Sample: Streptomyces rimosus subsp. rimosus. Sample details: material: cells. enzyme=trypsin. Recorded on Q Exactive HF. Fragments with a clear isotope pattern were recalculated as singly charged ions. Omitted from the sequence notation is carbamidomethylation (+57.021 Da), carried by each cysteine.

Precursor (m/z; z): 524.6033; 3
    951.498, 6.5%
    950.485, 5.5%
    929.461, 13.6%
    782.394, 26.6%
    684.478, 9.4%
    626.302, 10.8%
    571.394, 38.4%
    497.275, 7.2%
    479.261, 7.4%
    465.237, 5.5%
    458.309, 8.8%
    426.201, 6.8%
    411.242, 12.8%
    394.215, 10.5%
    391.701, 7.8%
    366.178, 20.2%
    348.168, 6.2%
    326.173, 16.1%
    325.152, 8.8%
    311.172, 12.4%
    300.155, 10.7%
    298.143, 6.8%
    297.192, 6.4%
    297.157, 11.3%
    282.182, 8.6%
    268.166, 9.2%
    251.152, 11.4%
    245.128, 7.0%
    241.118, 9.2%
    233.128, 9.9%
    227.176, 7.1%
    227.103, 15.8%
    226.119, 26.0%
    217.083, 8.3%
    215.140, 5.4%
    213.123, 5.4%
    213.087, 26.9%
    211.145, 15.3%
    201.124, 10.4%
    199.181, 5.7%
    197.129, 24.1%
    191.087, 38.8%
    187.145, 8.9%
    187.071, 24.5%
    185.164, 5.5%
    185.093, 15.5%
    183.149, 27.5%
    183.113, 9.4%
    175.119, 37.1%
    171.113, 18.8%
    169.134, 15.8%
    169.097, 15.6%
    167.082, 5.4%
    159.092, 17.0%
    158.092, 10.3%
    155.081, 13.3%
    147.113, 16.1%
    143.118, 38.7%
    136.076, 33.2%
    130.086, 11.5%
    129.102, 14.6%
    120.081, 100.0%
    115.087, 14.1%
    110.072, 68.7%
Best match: GIFPDLFGVENAHR
Confidence: 0.90
Other possibilities: none in contention
Mods: none
Share of listed intensity explained: 34%
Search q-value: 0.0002
Protein's organism: Streptomyces rimosus
Measured neutral mass: 1570.788 Da
Fragment annotation: 175.119 y1, 626.302 y5, 782.394 y7, 391.701 y7^2, 929.461 y8, 465.237 y8^2, 171.113 b2, 158.092 y1-17, 143.118 a2, 326.173 PDL internal, 110.072 imm(H), 120.081 imm(F)